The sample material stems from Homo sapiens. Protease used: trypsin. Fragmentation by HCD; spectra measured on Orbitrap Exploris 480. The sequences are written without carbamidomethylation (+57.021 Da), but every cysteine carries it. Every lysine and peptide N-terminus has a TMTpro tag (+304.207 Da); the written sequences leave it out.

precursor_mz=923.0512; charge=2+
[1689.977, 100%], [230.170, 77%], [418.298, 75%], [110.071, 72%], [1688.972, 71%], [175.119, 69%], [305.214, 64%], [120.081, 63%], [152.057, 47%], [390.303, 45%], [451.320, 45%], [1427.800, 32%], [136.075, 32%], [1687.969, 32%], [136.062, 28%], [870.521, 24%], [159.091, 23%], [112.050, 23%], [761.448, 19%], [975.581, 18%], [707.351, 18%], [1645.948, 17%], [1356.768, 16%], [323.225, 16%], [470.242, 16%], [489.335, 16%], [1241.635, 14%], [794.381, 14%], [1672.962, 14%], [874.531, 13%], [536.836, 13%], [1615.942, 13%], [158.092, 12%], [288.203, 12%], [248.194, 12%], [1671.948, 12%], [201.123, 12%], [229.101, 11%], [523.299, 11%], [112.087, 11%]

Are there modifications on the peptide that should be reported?
No, nothing to report.

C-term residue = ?
R (arginine).

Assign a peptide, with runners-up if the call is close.
IAGGTGITPMLQLIR (high, 99%)

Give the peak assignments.
112.087 (R-NH3 immonium) | 158.092 (y1-NH3) | 175.119 (y1) | 288.203 (y2) | 305.214 (tag ion) | 390.303 (a1) | 418.298 (b1) | 470.242 (PMLQ internal) | 489.335 (b2) | 761.448 (b6) | 870.521 (y7) | 874.531 (b7) | 975.581 (b8) | 1356.768 (y13) | 1427.800 (y14)